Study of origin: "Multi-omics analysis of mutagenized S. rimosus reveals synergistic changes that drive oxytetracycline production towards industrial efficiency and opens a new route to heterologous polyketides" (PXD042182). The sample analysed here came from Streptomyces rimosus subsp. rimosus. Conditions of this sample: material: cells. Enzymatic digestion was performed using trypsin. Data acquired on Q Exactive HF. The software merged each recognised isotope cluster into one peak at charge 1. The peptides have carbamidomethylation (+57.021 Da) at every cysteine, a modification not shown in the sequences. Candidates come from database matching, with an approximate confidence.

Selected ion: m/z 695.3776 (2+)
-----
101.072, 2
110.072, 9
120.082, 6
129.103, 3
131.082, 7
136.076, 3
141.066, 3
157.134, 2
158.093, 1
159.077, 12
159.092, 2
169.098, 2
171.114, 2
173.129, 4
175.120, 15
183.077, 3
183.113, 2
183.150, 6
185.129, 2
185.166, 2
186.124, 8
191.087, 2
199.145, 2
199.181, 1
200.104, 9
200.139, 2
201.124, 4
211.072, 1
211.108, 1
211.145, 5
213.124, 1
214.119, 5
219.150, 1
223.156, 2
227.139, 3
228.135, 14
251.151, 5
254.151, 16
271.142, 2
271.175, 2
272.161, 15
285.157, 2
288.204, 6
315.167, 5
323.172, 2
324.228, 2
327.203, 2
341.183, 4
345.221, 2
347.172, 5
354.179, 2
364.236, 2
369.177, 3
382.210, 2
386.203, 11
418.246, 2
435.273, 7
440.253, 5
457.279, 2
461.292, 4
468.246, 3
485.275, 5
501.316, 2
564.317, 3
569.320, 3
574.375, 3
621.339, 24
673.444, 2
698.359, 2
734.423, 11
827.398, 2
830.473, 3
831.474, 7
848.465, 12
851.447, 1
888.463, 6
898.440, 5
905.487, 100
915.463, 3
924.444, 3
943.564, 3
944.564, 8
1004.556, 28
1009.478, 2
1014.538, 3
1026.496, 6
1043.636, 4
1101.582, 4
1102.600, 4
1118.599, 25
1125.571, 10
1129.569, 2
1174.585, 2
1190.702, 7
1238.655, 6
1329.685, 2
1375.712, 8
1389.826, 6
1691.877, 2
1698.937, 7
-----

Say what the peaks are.
F immonium 120.082, a2 131.082, b2-H2O 141.066, y1-NH3 158.093, b2 159.077, LG internal 171.114, SL-CO internal 173.129, y1 175.120, SL-H2O internal 183.113, NV-CO internal 186.124, LN-CO internal 200.139, SL internal 201.124, NV internal 214.119, LN internal 228.135, b3-H2O 254.151, NVG internal 271.142, y2-NH3 271.175, b3 272.161, GNL internal 285.157, y2 288.204, SLN internal 315.167, LNV internal 327.203, b4-NH3 369.177, b4 386.203, y3-NH3 418.246, y3 435.273, a5 457.279, b5-NH3 468.246, b5 485.275, y4 564.317, y5 621.339, y6 734.423, y7 848.465, y8-NH3 888.463, y8 905.487, y9 1004.556, y10-NH3 1101.582, y10 1118.599

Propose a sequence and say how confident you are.
- ASLNVGNLGEFLR, high